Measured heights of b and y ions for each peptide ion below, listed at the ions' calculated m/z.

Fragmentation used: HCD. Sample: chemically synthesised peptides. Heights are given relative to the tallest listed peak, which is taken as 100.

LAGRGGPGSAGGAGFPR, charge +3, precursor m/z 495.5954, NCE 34
175.119	7	y1
185.128	8	b2
210.124	1	y3^2
256.651	1	b6^2
272.172	19	y2
274.153	4	y5^2
302.664	1	y6^2
331.174	1	y7^2
333.688	1	b8^2
366.693	1	y8^2
377.204	7	b9^2
398.251	3	b4
412.722	3	b10^2
419.240	10	y3
441.233	3	b11^2
455.272	1	b5
469.744	2	b12^2
476.262	71	y4
487.246	2	y11^2
512.294	10	b6
547.299	24	y5
604.320	39	y6
607.307	1	b15^2
609.347	1	b7
650.829	32	y15^2
661.342	100	y7
666.368	17	b8
686.347	44	y16^2
732.379	15	y8
753.400	24	b9
819.411	4	y9
824.437	7	b10
876.432	6	y10
881.459	4	b11
938.480	5	b12
973.485	1	y11
1030.506	1	y12
1066.539	1	b14
1087.528	2	y13

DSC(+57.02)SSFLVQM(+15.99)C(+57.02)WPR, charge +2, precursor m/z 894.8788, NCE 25
175.119	5	y1
203.066	1	b2
272.172	61	y2
363.097	10	b3
450.129	6	b4
458.251	15	y3
537.161	4	b5
618.282	18	y4
626.802	2	y9^2
684.229	12	b6
713.834	1	y11^2
765.317	29	y5
793.849	8	y12^2
797.313	27	b7
837.365	1	y13^2
893.376	100	y6
896.382	22	b8
992.444	71	y7
1024.440	4	b9
1105.528	49	y8
1171.476	6	b10
1252.597	28	y9
1331.506	1	b11
1339.629	12	y10
1426.661	10	y11
1517.586	4	b12

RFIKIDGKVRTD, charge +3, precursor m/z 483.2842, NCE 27
134.045	56	y1
329.724	24	b5^2
338.193	100	y6^2
387.237	51	b6^2
395.706	39	y7^2
415.748	9	b7^2
417.261	12	b3
452.248	18	y8^2
479.795	30	b8^2
490.262	42	y4
545.356	35	b4
618.357	12	y5
658.440	11	b5
675.378	50	y6
773.467	52	b6
790.405	45	y7
903.489	8	y8

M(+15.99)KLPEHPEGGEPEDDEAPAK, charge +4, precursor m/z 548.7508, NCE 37
147.113	23	y1
158.105	1	y3^2
195.114	2	b3^2
218.150	17	y2
276.138	33	b2
315.203	100	y3
376.692	6	b6^2
386.240	38	y4
389.222	40	b3
486.219	11	y9^2
489.739	10	b8^2
515.282	20	y5
518.250	5	b9^2
546.761	30	b10^2
611.282	76	b11^2
615.317	4	b5
630.309	23	y6
659.808	5	b12^2
745.336	44	y7
752.376	16	b6
839.357	2	b15^2
874.379	8	y8
971.432	3	y9
1221.557	2	b11

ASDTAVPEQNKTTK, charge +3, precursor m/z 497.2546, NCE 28
147.113	4	y1
159.076	21	b2
248.160	3	y2
274.103	4	b3
349.208	2	y3
360.206	1	y6^2
375.151	12	b4
446.188	2	b5
473.254	100	y8^2
477.303	1	y4
522.788	31	y9^2
545.257	1	b6
558.306	24	y10^2
591.346	2	y5
608.830	33	y11^2
666.344	49	y12^2
709.860	24	y13^2
719.405	4	y6
848.447	3	y7
945.500	83	y8
1044.568	3	y9
1115.605	1	y10

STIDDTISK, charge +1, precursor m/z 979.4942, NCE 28
147.113	5	y1
189.087	8	b2
234.145	37	y2
302.171	9	b3
347.229	52	y3
417.198	31	b4
448.277	74	y4
532.225	38	b5
563.304	58	y5
633.273	100	b6
678.330	50	y6
746.357	23	b7
791.415	18	y7
833.389	22	b8

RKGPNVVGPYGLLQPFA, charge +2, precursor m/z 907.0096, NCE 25
237.123	9	y2
285.203	2	b2
334.176	79	y3
342.225	1	b3
462.235	10	y4
534.801	1	b10^2
553.320	1	b5
563.312	1	b11^2
575.319	1	y5
619.854	11	b12^2
652.389	4	b6
676.396	15	b13^2
740.425	100	b14^2
745.424	1	y7
751.457	10	b7
788.952	8	b15^2
808.479	3	b8
862.486	19	b16^2
1005.540	1	y9
1062.562	4	y10
1068.595	3	b10
1125.616	1	b11
1161.630	1	y11
1238.700	5	b12
1351.784	12	b13
1479.843	36	b14
1528.816	1	y15

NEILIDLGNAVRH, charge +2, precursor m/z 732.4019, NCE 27
156.077	14	y1
244.093	72	b2
312.178	17	y2
357.177	100	b3
411.246	10	y3
470.261	50	b4
482.283	7	y4
497.775	7	y9^2
554.317	10	y10^2
583.345	11	b5
596.326	8	y5
610.859	34	y11^2
653.348	49	y6
698.372	12	b6
766.432	40	y7
881.459	85	y8
994.543	76	y9
1107.627	82	y10
1220.711	13	y11
1308.727	15	b12

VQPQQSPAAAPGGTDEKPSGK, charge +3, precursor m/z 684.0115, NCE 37
147.113	11	y1
204.134	15	y2
228.134	54	b2
291.166	16	y3
388.219	81	y4
459.730	5	y9^2
488.241	12	y10^2
516.314	34	y5
536.767	96	y11^2
572.286	11	y12^2
645.357	35	y6
668.336	9	b6
691.849	6	y15^2
760.384	15	y7
836.426	6	b8
861.431	9	y8
918.453	19	y9
975.474	52	y10
1072.527	100	y11
1143.564	14	y12
1214.601	10	y13
1285.638	8	y14
1382.691	17	y15
1469.723	7	y16

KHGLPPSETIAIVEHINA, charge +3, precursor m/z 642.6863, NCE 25
204.098	10	y2
398.222	4	y7^2
423.727	10	b8^2
436.267	16	b4
454.241	8	y4
474.251	66	b9^2
530.793	53	b10^2
566.311	100	b11^2
583.283	15	y5
622.854	38	b12^2
672.388	12	b13^2
682.352	47	y6
717.404	7	b7
745.896	7	y14^2
795.436	48	y7
805.438	11	b15^2
846.447	15	b8
861.981	33	b16^2
866.473	63	y8
899.478	9	y17^2
919.002	12	b17^2
947.495	21	b9
1131.616	8	b11

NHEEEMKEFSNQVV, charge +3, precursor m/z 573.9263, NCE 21
118.086	13	y1
217.155	9	y2
252.109	2	b2
320.122	1	b5^2
385.642	1	b6^2
449.690	1	b7^2
510.194	1	b4
514.211	6	b8^2
587.745	7	b9^2
631.261	7	b10^2
639.237	5	b5
688.283	13	b11^2
693.357	1	y6
752.312	100	b12^2
770.277	5	b6
801.846	26	b13^2
898.372	1	b7
1174.483	1	b9

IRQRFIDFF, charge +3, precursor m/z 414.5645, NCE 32
166.086	16	y1
277.680	7	b4^2
351.214	4	b5^2
407.756	3	b6^2
465.269	100	b7^2
538.804	3	b8^2

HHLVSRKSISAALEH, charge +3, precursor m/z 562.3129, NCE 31
156.077	100	y1
275.125	38	b2
285.119	11	y2
388.209	2	b3
398.203	3	y3
487.278	2	b4
556.315	13	y10^2
599.831	5	y11^2
608.849	3	b11^2
627.310	4	y6
644.368	13	b12^2
649.365	15	y12^2
700.910	13	b13^2
705.907	53	y13^2
765.431	31	b14^2
774.436	27	y14^2

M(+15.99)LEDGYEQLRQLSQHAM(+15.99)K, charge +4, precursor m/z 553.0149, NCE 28
147.113	17	y1
251.626	17	y4^2
261.127	83	b2
294.148	19	y2
359.171	10	y6^2
365.185	38	y3
390.169	46	b3
452.579	19	y11^3
495.593	31	y12^3
502.244	39	y4
505.196	3	b4
549.947	30	y13^3
557.793	34	y9^2
562.218	10	b5
568.954	68	y14^3
607.297	96	y15^3
614.335	51	y10^2
630.303	17	y5
639.304	18	b16^3
650.311	68	y16^3
678.364	71	y11^2
688.006	20	y17^3
690.317	5	b11^2
717.335	44	y6
742.886	100	y12^2
824.417	24	y13^2
830.419	5	y7
852.928	53	y14^2
910.441	54	y15^2
958.477	4	y8
974.963	13	y16^2